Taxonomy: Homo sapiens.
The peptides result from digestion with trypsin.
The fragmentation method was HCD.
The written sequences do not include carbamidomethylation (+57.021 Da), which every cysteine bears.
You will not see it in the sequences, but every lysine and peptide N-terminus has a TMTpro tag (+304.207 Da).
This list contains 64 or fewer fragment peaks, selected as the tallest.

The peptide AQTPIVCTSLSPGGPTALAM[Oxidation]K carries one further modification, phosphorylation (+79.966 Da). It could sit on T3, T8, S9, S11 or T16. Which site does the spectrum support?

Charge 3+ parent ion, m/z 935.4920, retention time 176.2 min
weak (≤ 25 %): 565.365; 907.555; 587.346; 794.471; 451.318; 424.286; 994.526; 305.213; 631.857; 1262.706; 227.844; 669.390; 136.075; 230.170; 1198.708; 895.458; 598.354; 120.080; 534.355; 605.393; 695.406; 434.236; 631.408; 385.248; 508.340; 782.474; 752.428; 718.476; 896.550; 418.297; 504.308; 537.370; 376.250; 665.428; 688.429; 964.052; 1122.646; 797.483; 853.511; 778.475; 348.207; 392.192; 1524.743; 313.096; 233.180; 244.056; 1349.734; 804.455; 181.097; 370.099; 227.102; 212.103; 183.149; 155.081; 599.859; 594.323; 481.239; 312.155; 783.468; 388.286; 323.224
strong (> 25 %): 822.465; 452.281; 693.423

Agreement with b5 at 895.458 and b6 at 994.526 is found for T3 but not for T8. Agreement with b5 at 895.458 and b6 at 994.526 is found for T3 but not for S9. Looking at b5 at 895.458, b6 at 994.526 and y11 at 1349.734, the match is with T3, not with S11. The modification resides on T3; written in full, AQT[Phospho]PIVCTSLSPGGPTALAM[Oxidation]K.

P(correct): 99%
Fragment ions: 451.318: y1, 598.354: y2, 669.390: y3, 782.474: y4, 853.511: y5, 1262.706: y10, 631.857: y10^2, 1349.734: y11, 376.250: b1, 504.308: b2, 895.458: b5, 994.526: b6, 534.355: y2-CH4SO, 605.393: y3-CH4SO, 718.476: y4-CH4SO, 1198.708: y10-CH4SO, 599.859: y10-CH4SO^2, 587.346: b3-H3PO4, 797.483: b5-H3PO4, 896.550: b6-H3PO4, 1524.743: b11-H2O, 212.103: internal-PGG, 481.239: internal-PGGPTA, 305.213: cleaved tag